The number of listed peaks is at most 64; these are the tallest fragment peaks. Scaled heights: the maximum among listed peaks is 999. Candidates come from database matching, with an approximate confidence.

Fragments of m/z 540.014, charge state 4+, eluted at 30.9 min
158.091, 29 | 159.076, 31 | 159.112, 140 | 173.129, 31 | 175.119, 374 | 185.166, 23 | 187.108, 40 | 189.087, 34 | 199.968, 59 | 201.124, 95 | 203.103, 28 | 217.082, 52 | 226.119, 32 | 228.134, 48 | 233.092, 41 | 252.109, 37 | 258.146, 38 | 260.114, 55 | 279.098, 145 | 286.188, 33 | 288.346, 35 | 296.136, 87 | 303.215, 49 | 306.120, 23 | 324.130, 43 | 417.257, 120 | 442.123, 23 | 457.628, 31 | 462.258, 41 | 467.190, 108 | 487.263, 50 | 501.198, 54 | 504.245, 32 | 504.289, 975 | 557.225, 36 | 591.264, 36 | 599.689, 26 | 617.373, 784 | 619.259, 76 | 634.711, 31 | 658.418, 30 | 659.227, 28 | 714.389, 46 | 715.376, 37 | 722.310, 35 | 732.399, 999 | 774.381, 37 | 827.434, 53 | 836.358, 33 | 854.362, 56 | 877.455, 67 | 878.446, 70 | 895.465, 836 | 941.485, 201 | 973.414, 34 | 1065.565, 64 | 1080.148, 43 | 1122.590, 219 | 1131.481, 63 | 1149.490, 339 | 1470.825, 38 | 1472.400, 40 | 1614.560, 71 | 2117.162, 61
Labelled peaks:
- 175.119: y1
- 303.215: y2
- 417.257: y3
- 504.289: y4
- 617.373: y5
- 732.399: y6
- 895.465: y7
- 1065.565: y9
- 1122.590: y10
- 159.076: b2
- 296.136: b3
- 619.259: b6
- 1149.490: b12
- 158.091: y1-NH3
- 286.188: y2-NH3
- 487.263: y4-NH3
- 714.389: y6-H2O
- 715.376: y6-NH3
- 877.455: y7-H2O
- 1131.481: b12-H2O
- 591.264: a6
- 159.112: internal SV-CO
- 173.129: internal LS-CO
- 187.108: internal SV
- 189.087: internal ES-CO
- 201.124: internal LS
- 217.082: internal ES
- 228.134: internal GGI
- 279.098: internal YD
- 306.120: internal HGE-H2O
- 324.130: internal HGE
Peptide: GTHGEHTESVGGIYDLSNKR (99%)
PTMs: none
Molecular formula: C90H141N29O33
Intensity explained: 79%
Bonds covered: 13 of 19
Neutral mass: 2156.027 Da
Stretches of unproven order: G1-T2, G4-H6, T7-V10

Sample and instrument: The biological source of the sample is Schistosoma mansoni. Recorded for this sample: material: esophageal fragment; time: adult, 45 days after mouse infection. Protein digestion was performed with trypsin.